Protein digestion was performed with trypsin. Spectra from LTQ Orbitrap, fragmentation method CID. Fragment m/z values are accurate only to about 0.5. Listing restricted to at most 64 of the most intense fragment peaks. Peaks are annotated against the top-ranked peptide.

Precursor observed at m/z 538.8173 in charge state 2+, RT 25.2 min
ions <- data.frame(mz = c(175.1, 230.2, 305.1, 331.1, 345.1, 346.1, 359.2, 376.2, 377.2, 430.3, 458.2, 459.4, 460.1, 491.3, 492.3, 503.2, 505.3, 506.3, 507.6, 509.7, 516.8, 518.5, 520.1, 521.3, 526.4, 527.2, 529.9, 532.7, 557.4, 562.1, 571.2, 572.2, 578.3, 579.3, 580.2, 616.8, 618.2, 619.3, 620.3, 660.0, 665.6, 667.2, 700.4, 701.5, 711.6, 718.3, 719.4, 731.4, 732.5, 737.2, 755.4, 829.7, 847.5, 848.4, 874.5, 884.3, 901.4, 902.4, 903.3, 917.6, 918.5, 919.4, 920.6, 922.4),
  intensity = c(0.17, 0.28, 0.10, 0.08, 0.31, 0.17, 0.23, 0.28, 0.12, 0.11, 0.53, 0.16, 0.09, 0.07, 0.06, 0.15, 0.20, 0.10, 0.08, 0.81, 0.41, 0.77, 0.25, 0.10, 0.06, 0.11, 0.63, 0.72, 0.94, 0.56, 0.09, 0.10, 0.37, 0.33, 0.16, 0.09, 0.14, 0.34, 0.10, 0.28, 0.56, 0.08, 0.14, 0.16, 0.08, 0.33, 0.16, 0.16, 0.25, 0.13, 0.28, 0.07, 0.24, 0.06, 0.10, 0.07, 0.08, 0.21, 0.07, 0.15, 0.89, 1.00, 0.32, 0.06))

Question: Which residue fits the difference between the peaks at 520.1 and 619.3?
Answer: The gap is 99.2, which matches valine (V), residue mass 99.1.

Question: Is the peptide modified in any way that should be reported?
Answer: Yes. To be listed: a TMT 6/10/11-plex tag on the N-terminus.

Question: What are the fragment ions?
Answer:
| m/z | ion |
|---|---|
| 175.1 | y1 |
| 305.1 | y2-NH3 |
| 331.1 | a1 |
| 359.2 | b1 |
| 430.3 | a2 |
| 458.2 | b2 |
| 459.4 | b2 isotope |
| 503.2 | y4-NH3 |
| 520.1 | y4 |
| 529.9 | prec-H2O^2 |
| 557.4 | b3 |
| 619.3 | y5 |
| 620.3 | y5 isotope |
| 700.4 | y6-H2O |
| 718.3 | y6 |
| 719.4 | y6 isotope |
| 755.4 | b5 |
| 874.5 | a6 |
| 902.4 | b6 |
| 903.3 | b6 isotope |

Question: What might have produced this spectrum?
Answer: (+229.16)-EVVPTFR
Posterior probability: 95%

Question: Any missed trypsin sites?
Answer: No missed sites.

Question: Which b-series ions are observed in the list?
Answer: b1, b2, b3, b5 and b6.

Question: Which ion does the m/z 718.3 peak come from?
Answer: That peak, m/z 718.3, is y6: the last 6 residues (VVPTFR), charge 1+.

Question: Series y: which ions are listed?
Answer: y1, y4, y5 and y6.